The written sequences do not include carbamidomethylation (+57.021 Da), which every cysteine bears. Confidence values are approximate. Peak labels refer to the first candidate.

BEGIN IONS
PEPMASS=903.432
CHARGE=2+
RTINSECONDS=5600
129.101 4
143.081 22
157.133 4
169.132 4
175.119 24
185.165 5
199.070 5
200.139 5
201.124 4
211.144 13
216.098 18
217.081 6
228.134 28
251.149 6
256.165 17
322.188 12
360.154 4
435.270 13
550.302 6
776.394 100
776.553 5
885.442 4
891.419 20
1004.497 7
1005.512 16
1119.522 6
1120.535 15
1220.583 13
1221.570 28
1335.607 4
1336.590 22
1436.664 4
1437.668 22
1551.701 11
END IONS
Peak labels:
mz,ion
776.394,y6
228.134,LN internal
175.119,y1
143.081,b2
891.419,y7
216.098,NT internal
256.165,b3
1220.583,y10
435.270,y3
322.188,y2
1004.497,y8
550.302,y4
1119.522,y9
217.081,TD internal
199.070,TD-H2O internal
200.139,LN-CO internal
1436.664,y12
1335.607,y11
Sequence: AALNTDTDLDPEDLFR (confidence 99%)
PTMs: none | Elemental formula: C77H120N20O30 | Explained intensity: 65% | Bond coverage: 13 of 15

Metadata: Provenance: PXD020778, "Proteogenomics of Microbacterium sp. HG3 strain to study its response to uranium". The sample originates from Microbacterium sp. Recorded for this sample: strain: HG3. The sample was digested using trypsin. Data acquired on Q Exactive HF.